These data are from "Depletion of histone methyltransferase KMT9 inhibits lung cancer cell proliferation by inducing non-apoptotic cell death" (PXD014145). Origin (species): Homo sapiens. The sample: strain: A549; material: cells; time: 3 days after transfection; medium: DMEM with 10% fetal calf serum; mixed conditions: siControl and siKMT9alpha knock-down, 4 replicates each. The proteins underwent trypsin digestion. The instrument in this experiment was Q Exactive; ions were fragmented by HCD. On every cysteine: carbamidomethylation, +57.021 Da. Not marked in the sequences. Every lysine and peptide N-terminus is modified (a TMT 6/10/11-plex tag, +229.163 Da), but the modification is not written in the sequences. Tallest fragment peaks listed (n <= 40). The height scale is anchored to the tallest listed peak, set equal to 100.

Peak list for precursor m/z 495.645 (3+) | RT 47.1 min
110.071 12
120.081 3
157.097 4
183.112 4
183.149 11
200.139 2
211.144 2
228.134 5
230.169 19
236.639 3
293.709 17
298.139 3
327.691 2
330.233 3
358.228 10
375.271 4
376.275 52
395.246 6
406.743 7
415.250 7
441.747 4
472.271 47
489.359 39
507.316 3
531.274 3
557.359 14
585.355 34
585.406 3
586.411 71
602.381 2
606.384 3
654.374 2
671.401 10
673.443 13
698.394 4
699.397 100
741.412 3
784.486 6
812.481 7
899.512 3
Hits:
  QGGLNLSPLK	0.99
Chemical formula: C61[13C]8H119N15[15N]2O18
Theoretical neutral mass: 1483.9128 Da
Explained intensity: 86%
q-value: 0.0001
Protein match: Protein CMSS1 (CMSS1, Q9BQ75)
Species: Homo sapiens
Observed mass: 1483.913 Da
Residues whose order the peaks leave open: none
Peak identities: 376.28 y1, 489.36 y2, 586.41 y3, 293.71 y3(2+), 673.44 y4, 358.23 b1, 415.25 b2, 472.27 b3, 585.36 b4, 699.40 b5, 812.48 b6, 899.51 b7, 330.23 a1, 557.36 a4, 671.40 a5, 784.49 a6, 183.15 int PL-CO, 200.14 int LN-CO, 211.14 int PL, 228.13 int LN, 230.17 intact tag